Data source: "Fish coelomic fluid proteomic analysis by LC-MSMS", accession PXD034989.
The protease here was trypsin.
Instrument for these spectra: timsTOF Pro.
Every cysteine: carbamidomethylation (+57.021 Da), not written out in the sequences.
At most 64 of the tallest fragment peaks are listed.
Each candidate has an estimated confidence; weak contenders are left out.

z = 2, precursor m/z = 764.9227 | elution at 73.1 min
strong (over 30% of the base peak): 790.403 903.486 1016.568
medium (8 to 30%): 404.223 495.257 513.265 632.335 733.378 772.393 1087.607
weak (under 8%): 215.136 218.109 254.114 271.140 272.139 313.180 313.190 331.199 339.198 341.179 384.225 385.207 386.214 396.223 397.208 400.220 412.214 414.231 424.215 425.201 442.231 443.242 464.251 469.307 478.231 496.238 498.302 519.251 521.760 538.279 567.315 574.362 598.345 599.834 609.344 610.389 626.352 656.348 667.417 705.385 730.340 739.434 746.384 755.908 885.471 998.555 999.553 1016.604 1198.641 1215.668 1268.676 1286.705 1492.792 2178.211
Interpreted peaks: 790.403 is y7+, 903.486 is y8+, 1016.568 is y9+, 733.378 is y6+, 513.265 is b5+, 495.257 is b5-H2O+, 1087.607 is y10+, 404.223 is y3+, 772.393 is y7-H2O+, 632.335 is y5+, 885.471 is y8-H2O+, 1286.705 is y12+, 425.201 is b4-NH3+, 626.352 is b6+, 424.215 is b4-H2O+, 519.251 is y4+, 386.214 is y3-H2O+, 1215.668 is y11+, 215.136 is a2+, 442.231 is b4+, 496.238 is b5-NH3+, 739.434 is b7+, 384.225 is int. IAQA, 999.553 is y9-NH3+, 271.140 is int. AQA, 998.555 is y9-H2O+, 414.231 is a4+, 443.242 is y8-H2O++, 1198.641 is y11-NH3+, 755.908 is precursor-H2O++
Suggested sequence: EIAQALLGTLDTQR (99%)
Modified residues: none; Formula: C65H113N19O23; Theoretical neutral mass: 1527.8257 Da; Explained intensity: 81%; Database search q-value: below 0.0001; Observed mass: 1527.831 Da